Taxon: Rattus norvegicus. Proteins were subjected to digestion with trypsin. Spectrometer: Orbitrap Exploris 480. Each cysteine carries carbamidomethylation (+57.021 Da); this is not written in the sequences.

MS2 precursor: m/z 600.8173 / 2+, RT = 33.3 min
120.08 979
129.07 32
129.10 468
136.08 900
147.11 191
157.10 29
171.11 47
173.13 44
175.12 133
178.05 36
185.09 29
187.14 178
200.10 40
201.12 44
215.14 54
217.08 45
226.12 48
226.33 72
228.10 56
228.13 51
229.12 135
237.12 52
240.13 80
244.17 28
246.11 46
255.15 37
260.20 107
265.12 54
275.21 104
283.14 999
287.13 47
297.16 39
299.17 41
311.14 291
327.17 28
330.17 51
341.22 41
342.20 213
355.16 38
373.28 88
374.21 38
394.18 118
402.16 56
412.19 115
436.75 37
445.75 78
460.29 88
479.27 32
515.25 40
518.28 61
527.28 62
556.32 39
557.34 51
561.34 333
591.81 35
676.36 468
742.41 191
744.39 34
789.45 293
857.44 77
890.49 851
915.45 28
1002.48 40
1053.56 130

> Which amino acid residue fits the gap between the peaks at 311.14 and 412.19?
Taking the difference yields 101.05, in agreement with threonine (T), residue mass 101.05.

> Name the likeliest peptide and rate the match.
FYTIDTGQKK 0.99

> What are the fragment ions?
imm F: 120.08
y1-H2O: 129.10
imm Y: 136.08
y1: 147.11
internal TI-CO: 187.14
internal ID-CO: 201.12
internal TI: 215.14
internal DT: 217.08
internal ID: 229.12
internal YT-CO: 237.12
internal YT: 265.12
y2: 275.21
a2: 283.14
internal TGQ: 287.13
b2: 311.14
internal TID: 330.17
b3-H2O: 394.18
internal DTGQ: 402.16
b3: 412.19
y8-H2O 2+: 436.75
y8 2+: 445.75
y4: 460.29
y9-H2O 2+: 518.28
y9 2+: 527.28
y5: 561.34
precursor-H2O 2+: 591.81
y6: 676.36
y7: 789.45
y8: 890.49
y9: 1053.56

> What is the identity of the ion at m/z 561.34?
Assignment for m/z 561.34: y5, i.e. the last 5 residues (TGQKK), charge 1+.

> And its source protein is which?
Oxidation resistance protein 1 (Oxr1, A0A8I6A1T7), residues 86 to 95.